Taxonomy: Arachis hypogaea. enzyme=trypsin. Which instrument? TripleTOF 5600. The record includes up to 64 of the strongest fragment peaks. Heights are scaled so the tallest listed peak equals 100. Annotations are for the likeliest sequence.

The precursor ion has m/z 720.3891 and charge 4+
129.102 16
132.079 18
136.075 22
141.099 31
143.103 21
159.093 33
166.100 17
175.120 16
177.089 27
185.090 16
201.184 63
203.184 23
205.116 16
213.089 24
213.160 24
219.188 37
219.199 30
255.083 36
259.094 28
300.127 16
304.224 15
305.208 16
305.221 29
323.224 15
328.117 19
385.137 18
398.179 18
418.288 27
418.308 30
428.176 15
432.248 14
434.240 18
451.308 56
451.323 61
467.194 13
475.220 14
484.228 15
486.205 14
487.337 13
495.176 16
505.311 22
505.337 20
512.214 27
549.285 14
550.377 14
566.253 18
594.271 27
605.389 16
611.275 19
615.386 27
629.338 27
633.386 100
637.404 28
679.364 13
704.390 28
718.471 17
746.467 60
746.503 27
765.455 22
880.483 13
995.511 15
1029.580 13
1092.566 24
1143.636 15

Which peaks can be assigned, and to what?
y1 451.323, y2 637.404, y4 765.455, y5 880.483, y6 995.511, y7 1092.566, b2 505.337, b3 633.386, b4 746.467, b7 1029.580, b8 1143.636, b3-H2O 615.386, a3 605.389, internal PDD 328.117, internal PDDG 385.137, internal PDANN 512.214, internal PDANNV 611.275, W immonium 159.093

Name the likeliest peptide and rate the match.
1. (+304.21)-LSQLPDANNVVIAFPDDGAWK(+304.21) - 99%